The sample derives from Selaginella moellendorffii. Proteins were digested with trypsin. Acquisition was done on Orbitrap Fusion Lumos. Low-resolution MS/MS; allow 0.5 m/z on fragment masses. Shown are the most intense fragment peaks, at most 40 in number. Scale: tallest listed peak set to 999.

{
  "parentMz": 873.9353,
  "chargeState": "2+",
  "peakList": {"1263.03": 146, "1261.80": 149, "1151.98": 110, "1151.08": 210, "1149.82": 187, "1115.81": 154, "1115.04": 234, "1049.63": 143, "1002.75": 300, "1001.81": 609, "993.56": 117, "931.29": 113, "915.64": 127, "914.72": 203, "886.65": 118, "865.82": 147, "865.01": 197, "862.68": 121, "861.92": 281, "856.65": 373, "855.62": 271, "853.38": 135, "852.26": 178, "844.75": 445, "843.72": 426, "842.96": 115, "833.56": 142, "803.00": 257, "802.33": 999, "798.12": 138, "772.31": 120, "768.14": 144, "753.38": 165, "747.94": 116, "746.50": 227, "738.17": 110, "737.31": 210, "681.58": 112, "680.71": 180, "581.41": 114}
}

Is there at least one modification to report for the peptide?
No, none to report.

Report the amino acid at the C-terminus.
Lysine, symbol K.

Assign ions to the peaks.
680.71 = y6, 843.72 = y7 +Y, 914.72 = y8 +A, 1001.81 = y9 +S, 1115.04 = y10 +L, 1261.80 = y11 +F, 802.33 = y14^2+ +PED, 746.50 = b7, 833.56 = b8 +S, 886.65 = b9-18, 1049.63 = b10-18, 865.01 = precursor-18^2+, 915.64 = y8 isotope, 1002.75 = y9 isotope

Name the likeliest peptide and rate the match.
GSPEDFLSAYSYLLGK
Assignment confidence: 0.99

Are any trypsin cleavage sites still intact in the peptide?
Count: 0.

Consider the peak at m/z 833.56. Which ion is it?
mz=833.56; ion=b8; description=the first 8 residues (GSPEDFLS), charge 1+

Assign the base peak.
You are looking at y14^2+ at m/z 802.33, which corresponds to the last 14 residues (PEDFLSAYSYLLGK), charge 2+.